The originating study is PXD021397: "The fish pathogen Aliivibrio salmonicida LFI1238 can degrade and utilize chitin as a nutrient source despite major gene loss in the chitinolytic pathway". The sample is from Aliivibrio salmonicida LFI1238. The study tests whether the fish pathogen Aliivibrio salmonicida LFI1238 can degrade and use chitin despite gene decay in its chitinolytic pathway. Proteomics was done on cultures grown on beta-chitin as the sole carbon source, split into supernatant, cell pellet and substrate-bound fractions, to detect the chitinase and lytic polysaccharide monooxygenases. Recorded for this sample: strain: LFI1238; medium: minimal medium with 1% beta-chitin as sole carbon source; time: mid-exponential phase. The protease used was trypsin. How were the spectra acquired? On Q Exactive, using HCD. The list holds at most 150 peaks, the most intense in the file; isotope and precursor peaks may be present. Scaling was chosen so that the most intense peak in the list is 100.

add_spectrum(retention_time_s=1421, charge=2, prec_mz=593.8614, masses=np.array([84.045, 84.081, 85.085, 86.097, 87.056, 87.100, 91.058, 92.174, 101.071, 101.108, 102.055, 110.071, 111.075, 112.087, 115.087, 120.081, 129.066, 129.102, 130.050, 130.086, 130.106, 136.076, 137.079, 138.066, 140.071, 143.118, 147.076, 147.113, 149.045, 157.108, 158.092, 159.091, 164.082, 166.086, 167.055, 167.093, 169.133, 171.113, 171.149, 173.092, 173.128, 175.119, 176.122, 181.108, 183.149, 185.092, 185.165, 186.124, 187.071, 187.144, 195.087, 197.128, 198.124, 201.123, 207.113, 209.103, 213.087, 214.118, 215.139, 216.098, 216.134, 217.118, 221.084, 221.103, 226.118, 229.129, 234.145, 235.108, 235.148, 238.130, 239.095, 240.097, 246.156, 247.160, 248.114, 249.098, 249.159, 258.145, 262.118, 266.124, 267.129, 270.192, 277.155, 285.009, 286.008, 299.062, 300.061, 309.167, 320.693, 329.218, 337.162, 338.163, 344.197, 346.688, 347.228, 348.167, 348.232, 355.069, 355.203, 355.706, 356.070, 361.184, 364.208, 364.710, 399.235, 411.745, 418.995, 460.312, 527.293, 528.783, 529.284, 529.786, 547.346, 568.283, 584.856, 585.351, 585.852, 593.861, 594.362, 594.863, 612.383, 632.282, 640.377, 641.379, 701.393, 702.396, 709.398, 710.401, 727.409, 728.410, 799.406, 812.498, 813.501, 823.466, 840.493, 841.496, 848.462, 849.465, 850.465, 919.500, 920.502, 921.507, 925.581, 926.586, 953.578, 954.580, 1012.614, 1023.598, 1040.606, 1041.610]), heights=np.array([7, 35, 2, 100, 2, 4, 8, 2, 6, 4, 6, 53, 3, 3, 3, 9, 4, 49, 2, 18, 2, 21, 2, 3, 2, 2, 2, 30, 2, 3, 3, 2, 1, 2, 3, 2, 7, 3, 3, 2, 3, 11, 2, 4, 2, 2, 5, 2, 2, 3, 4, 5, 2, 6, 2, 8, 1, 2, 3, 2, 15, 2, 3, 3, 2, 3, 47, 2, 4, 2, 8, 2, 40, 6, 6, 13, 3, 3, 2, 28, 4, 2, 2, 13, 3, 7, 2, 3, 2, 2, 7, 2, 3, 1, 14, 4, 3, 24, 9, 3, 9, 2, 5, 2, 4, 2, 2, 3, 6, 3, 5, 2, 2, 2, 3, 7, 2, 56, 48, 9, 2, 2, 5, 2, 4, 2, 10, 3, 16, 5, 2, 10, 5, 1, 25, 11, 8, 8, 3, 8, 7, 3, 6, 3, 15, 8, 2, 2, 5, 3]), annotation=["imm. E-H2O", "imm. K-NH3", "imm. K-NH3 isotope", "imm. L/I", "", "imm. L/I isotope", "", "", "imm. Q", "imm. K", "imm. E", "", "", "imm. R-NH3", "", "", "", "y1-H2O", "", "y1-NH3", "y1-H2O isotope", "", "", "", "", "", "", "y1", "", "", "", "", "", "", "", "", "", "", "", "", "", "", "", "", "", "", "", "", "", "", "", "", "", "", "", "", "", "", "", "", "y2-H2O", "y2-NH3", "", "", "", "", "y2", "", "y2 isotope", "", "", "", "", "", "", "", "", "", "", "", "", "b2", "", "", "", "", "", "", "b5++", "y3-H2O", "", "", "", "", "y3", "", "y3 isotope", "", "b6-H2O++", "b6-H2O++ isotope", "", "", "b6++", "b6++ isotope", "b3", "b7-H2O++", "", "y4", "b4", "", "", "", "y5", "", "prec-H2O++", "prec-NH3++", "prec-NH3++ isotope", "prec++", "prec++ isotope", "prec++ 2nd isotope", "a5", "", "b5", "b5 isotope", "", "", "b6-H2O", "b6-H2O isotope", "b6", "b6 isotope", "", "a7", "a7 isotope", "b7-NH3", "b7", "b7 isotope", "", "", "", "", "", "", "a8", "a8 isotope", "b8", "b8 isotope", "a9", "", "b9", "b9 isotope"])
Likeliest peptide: RIEQLSILSK
Reliability: 99%
Alternatives: none
Modifications: none
Theoretical neutral mass: 1185.7081 Da
Precursor mass error: +0.1 ppm
Matched intensity: 57%
Bonds covered: 8 of 9
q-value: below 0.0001
Neutral mass: 1185.708 Da
Order not shown by the fragments: R1-I2
Probably mixed in: AGHAFNLLDAR [z=2] - 129.07 -> b2; 175.12 -> y1; 246.16 -> y2; 266.12 -> b3; 337.16 -> b4; 361.18 -> y3; 701.39 -> y6; 848.46 -> y7; 919.50 -> y8